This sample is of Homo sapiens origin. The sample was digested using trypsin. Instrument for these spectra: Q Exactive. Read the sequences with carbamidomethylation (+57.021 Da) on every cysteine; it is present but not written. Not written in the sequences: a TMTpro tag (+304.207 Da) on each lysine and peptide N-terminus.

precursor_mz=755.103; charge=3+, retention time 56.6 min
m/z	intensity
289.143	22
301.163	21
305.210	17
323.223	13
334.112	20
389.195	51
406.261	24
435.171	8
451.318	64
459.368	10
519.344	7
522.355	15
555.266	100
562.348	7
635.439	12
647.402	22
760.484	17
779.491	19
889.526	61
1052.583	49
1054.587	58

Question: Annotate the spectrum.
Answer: 451.318 is y1; 889.526 is b5; 1052.583 is b6; 406.261 is b1; 647.402 is b3; 779.491 is y4; 760.484 is b4; 305.210 is intact tag; 519.344 is b2; 562.348 is y2-NH3

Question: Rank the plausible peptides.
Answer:
#1 TLQLEYRFETVQK, probability 99%